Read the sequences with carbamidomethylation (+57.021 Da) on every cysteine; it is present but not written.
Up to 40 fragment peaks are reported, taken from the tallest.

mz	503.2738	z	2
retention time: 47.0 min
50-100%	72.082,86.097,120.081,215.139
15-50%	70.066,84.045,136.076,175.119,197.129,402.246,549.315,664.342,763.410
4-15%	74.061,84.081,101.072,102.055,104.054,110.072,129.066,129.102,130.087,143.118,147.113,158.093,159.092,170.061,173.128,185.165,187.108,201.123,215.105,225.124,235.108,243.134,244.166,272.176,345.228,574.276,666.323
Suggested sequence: EIVDFGGLR (high)
Modifications: none | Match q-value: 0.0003
Annotated peaks:
72.082,imm(V)
84.045,imm(E-H2O)
86.097,imm(L/I)
102.055,a1
120.081,imm(F)
158.093,y1-NH3
175.119,y1
187.108,internal VD-CO
215.105,internal VD
215.139,a2
225.124,b2-H2O
243.134,b2
345.228,y3
402.246,y4
549.315,y5
664.342,y6
763.410,y7

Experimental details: Cleaved with trypsin. Fragmentation method: HCD.